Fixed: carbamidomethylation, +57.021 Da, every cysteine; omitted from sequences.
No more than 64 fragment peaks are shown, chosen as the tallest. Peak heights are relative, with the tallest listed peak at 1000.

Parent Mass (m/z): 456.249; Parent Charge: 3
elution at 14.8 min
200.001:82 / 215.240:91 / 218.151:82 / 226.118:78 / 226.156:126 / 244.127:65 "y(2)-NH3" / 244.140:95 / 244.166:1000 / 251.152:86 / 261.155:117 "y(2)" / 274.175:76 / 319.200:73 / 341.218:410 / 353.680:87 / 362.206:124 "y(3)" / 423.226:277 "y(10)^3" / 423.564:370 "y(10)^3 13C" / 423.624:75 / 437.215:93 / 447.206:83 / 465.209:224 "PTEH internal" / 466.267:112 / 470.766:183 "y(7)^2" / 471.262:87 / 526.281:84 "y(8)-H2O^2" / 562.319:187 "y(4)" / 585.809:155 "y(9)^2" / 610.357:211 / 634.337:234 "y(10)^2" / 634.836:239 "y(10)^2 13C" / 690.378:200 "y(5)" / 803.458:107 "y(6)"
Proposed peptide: VPTEHLQK(+72.02)TNK
ID confidence: high
Mods: lactylation on K8
Elemental formula: C59H99N17O20
Explained intensity: 47%
Bonds covered: 8 of 10
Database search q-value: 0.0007
Precursor neutral mass: 1365.725 Da
Residues whose order the peaks leave open: T3-E4, N10-K11

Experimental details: Organism(s): Homo sapiens. Sample details: strain: HepG2; material: cells; health: hepatoblastoma; genotype: SIRT1 knockout; extract: lysine lactylation peptide enrichment (pan anti-Kla). Proteins were subjected to digestion with trypsin. Mass spectrometer: Q Exactive HF. Fragmentation method: HCD.